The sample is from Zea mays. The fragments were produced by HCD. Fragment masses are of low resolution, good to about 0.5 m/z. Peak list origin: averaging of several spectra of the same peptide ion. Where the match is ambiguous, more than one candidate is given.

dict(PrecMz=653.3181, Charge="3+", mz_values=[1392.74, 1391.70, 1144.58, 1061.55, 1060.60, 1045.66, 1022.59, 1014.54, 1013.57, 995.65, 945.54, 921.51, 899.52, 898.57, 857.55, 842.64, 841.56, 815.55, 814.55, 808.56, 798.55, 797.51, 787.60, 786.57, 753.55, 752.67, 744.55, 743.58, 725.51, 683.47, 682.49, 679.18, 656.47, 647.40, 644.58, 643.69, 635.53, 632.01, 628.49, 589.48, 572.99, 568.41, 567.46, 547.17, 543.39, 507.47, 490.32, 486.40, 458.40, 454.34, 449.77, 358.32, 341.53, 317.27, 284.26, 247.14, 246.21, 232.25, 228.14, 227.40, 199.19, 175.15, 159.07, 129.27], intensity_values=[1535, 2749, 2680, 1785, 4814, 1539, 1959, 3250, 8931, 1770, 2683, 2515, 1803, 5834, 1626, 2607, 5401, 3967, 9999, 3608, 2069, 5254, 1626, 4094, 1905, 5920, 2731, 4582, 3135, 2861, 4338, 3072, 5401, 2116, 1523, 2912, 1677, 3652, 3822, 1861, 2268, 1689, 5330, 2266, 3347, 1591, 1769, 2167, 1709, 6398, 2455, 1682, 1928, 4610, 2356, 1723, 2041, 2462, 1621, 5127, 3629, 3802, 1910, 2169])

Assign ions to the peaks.
y1 +R = 175.15 | y2 +A = 246.21 | y3 +A = 317.27 | y4 +H = 454.34 | y5 +L = 567.46 | y5(2+) = 284.26 | y6 +D = 682.49 | y7 +D = 797.51 | y8 +T = 898.57 | y8(2+) = 449.77 | y9 +D = 1013.57 | y9(2+) = 507.47 | y10 +M = 1144.58 | b4 = 486.40 | b5 +G = 543.39 | b6 +I = 656.47 | b7 +S = 743.58 | b8 +A = 814.55 | b9 +M = 945.54 | b10 +D = 1060.60 | b13 +TDD = 1391.70 | b7-H2O = 725.51 | a4 = 458.40 | precursor-H2O(3+) = 647.40 | y5 13C = 568.41 | b7 13C = 744.55 | y7 13C = 798.55 | b8 13C = 815.55 | y8 13C = 899.52 | y9 13C = 1014.54 | b10 13C = 1061.55 | b13 13C = 1392.74

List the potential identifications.
SRIEGISAMDTDDLHAAR
Confidence in the match: 99%

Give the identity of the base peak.
Peak at m/z 814.55, assigned b8: the first 8 residues (SRIEGISA), charge 1+.

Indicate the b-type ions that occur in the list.
b4, b5, b6, b7, b8, b9, b10 and b13.

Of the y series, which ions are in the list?
y1, y2, y3, y4, y5, y6, y7, y8, y9 and y10.

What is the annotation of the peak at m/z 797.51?
m/z 797.51 is due to y7, that is, the last 7 residues (DDLHAAR), charge 1+.